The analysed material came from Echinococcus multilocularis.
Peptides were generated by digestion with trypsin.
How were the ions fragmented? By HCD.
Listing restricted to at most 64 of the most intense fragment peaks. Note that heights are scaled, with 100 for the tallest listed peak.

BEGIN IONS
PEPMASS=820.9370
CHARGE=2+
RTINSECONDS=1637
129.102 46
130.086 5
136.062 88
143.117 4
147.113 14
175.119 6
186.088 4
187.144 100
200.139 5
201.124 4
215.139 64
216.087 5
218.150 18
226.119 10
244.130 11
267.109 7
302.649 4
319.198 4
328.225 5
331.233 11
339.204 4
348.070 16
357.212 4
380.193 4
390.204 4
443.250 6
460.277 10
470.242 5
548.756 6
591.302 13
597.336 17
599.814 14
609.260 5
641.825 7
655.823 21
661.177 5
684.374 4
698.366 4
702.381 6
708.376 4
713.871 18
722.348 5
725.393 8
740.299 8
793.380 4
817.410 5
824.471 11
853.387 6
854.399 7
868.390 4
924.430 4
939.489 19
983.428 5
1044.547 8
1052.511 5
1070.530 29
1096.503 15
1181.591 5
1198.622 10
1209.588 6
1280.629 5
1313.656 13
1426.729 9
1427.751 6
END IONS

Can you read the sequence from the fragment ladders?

The precursor at m/z 820.9370, charge 2+, has a neutral mass of 1639.859 Da.

y fragments, read from the C-terminus, starting with one water and one proton (19.018):
y1 147.113: +128.095 = K
y2 218.150: +71.037 = A
y3 331.233: +113.083 = L/I
y4 460.277: +129.044 = E
y5 597.336: +137.059 = H
y6 725.393: +128.057 = Q
y7 824.471: +99.078 = V
y8 939.489: +115.018 = D
y9 1070.530: +131.041 = M
y10 1198.622: +128.092 = K
y11 1313.656: +115.034 = D
y12 1426.729: +113.073 = L/I
Spacing between the final y ion and MH+: 214.14 = tentatively L/I + T, order unknown

b ladder, starting at 1.007 for a proton, read from the N-terminus:
b2 215.139: +214.132 = tentatively L/I + T, order unknown
b3 328.225: +113.086 = L/I
b4 443.250: +115.025 = D
b6 702.381: +259.131 = tentatively K + M, order unknown
b7 817.410: +115.029 = D
b9 1044.547: +227.137 = tentatively A + R, or L/I + N, or Q + V, order unknown
b10 1181.591: +137.044 = H

Partial sequence: [gap 214.132]LDKMDVQHELAK. I and L are not distinguished.

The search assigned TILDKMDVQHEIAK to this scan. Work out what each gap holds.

Gap 214.132 -> TI (214.132)
Its calculated mass is 1639.860 Da, and the precursor gives 1639.859.

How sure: very high
Peak annotations: y1 at 147.113; y2 at 218.150; y3 at 331.233; y4 at 460.277; y5 at 597.336; y6 at 725.393; y7 at 824.471; y8 at 939.489; y8++ at 470.242; y9 at 1070.530; y10 at 1198.622; y10++ at 599.814; y11 at 1313.656; y12 at 1426.729; y12++ at 713.871; b2 at 215.139; b3 at 328.225; b4 at 443.250; b6 at 702.381; b7 at 817.410; b9 at 1044.547; b10 at 1181.591; b10++ at 591.302; b11++ at 655.823; y1-H2O at 129.102; y1-NH3 at 130.086; y2-H2O at 200.139; y2-NH3 at 201.124; y9-H2O at 1052.511; b6-H2O at 684.374; a2 at 187.144; internal-DK at 244.130; internal-HE at 267.109; internal-LDK at 357.212; internal-HEI at 380.193